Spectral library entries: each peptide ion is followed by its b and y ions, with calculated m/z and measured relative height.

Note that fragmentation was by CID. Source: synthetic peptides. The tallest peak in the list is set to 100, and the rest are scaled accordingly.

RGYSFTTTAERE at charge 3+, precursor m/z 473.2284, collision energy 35
MZ 148.060 | int 12 | id y_1
MZ 189.100 | int 1 | id b_3++
MZ 214.130 | int 1 | id b_2
MZ 217.106 | int 1 | id y_3++
MZ 252.624 | int 6 | id y_4++
MZ 303.148 | int 33 | id y_5++
MZ 304.162 | int 12 | id y_2
MZ 306.150 | int 2 | id b_5++
MZ 353.672 | int 39 | id y_6++
MZ 356.674 | int 30 | id b_6++
MZ 377.193 | int 3 | id b_3
MZ 404.196 | int 25 | id y_7++
MZ 407.198 | int 21 | id b_7++
MZ 433.204 | int 100 | id y_3
MZ 457.722 | int 15 | id b_8++
MZ 464.225 | int 17 | id b_4
MZ 493.241 | int 46 | id b_9++
MZ 504.241 | int 99 | id y_4
MZ 521.246 | int 1 | id y_9++
MZ 557.762 | int 20 | id b_10++
MZ 602.778 | int 2 | id y_10++
MZ 605.289 | int 60 | id y_5
MZ 611.294 | int 24 | id b_5
MZ 631.288 | int 2 | id y_11++
MZ 635.812 | int 78 | id b_11++
MZ 706.337 | int 24 | id y_6
MZ 712.341 | int 31 | id b_6
MZ 807.384 | int 3 | id y_7
MZ 813.389 | int 16 | id b_7
MZ 914.437 | int 2 | id b_8
MZ 985.474 | int 1 | id b_9
MZ 1041.485 | int 1 | id y_9

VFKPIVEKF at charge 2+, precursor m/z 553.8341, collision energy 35
MZ 166.086 | int 13 | id y_1
MZ 247.144 | int 12 | id b_2
MZ 293.192 | int 2 | id b_5++
MZ 294.181 | int 11 | id y_2
MZ 318.192 | int 3 | id y_5++
MZ 375.239 | int 11 | id b_3
MZ 407.247 | int 11 | id b_7++
MZ 423.224 | int 8 | id y_3
MZ 430.766 | int 35 | id y_7++
MZ 471.295 | int 66 | id b_8++
MZ 472.292 | int 5 | id b_4
MZ 504.300 | int 17 | id y_8++
MZ 522.292 | int 22 | id y_4
MZ 585.376 | int 7 | id b_5
MZ 635.376 | int 2 | id y_5
MZ 684.444 | int 14 | id b_6
MZ 732.429 | int 100 | id y_6
MZ 813.487 | int 34 | id b_7
MZ 860.524 | int 28 | id y_7
MZ 941.582 | int 21 | id b_8
MZ 1007.592 | int 4 | id y_8

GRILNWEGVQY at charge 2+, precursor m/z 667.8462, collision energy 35
MZ 214.130 | int 1 | id b_2
MZ 310.140 | int 25 | id y_2
MZ 327.214 | int 2 | id b_3
MZ 370.714 | int 1 | id b_6++
MZ 409.208 | int 2 | id y_3
MZ 435.235 | int 1 | id b_7++
MZ 440.298 | int 16 | id b_4
MZ 466.230 | int 6 | id y_4
MZ 513.280 | int 23 | id b_9++
MZ 554.341 | int 25 | id b_5
MZ 577.309 | int 100 | id b_10++
MZ 595.272 | int 12 | id y_5
MZ 639.336 | int 1 | id y_10++
MZ 740.420 | int 20 | id b_6
MZ 781.352 | int 12 | id y_6
MZ 869.463 | int 32 | id b_7
MZ 895.394 | int 9 | id y_7
MZ 926.484 | int 10 | id b_8
MZ 1008.479 | int 3 | id y_8
MZ 1025.553 | int 76 | id b_9
MZ 1121.563 | int 2 | id y_9
MZ 1153.611 | int 8 | id b_10

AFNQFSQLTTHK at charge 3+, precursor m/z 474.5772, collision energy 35
MZ 147.113 | int 1 | id y_1
MZ 193.113 | int 1 | id y_3++
MZ 219.113 | int 100 | id b_2
MZ 284.172 | int 4 | id y_2
MZ 300.179 | int 6 | id y_5++
MZ 333.156 | int 7 | id b_3
MZ 364.208 | int 3 | id y_6++
MZ 385.219 | int 15 | id y_3
MZ 407.725 | int 24 | id y_7++
MZ 461.214 | int 16 | id b_4
MZ 481.259 | int 13 | id y_8++
MZ 486.267 | int 18 | id y_4
MZ 545.288 | int 57 | id y_9++
MZ 599.351 | int 20 | id y_5
MZ 608.283 | int 11 | id b_5
MZ 638.309 | int 4 | id b_11++
MZ 675.844 | int 98 | id y_11++
MZ 695.315 | int 1 | id b_6
MZ 727.410 | int 4 | id y_6
MZ 814.442 | int 5 | id y_7
MZ 823.373 | int 5 | id b_7
MZ 936.457 | int 1 | id b_8
MZ 961.510 | int 9 | id y_8
MZ 1089.569 | int 1 | id y_9

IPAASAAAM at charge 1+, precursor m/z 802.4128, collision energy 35
MZ 282.181 | int 2 | id b_3
MZ 292.133 | int 1 | id y_3
MZ 353.218 | int 5 | id b_4
MZ 363.170 | int 1 | id y_4
MZ 440.250 | int 8 | id b_5
MZ 450.202 | int 3 | id y_5
MZ 511.287 | int 23 | id b_6
MZ 521.239 | int 5 | id y_6
MZ 582.325 | int 59 | id b_7
MZ 592.276 | int 2 | id y_7
MZ 653.362 | int 100 | id b_8
MZ 689.329 | int 10 | id y_8

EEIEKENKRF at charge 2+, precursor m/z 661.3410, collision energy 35
MZ 259.092 | int 11 | id b_2
MZ 322.187 | int 14 | id y_2
MZ 411.235 | int 7 | id y_6++
MZ 450.282 | int 16 | id y_3
MZ 475.756 | int 11 | id y_7++
MZ 501.219 | int 8 | id b_4
MZ 532.298 | int 100 | id y_8++
MZ 564.325 | int 30 | id y_4
MZ 578.801 | int 56 | id b_9++
MZ 596.820 | int 17 | id y_9++
MZ 629.314 | int 13 | id b_5
MZ 693.368 | int 53 | id y_5
MZ 821.463 | int 37 | id y_6
MZ 872.400 | int 2 | id b_7
MZ 950.505 | int 22 | id y_7
MZ 1063.589 | int 1 | id y_8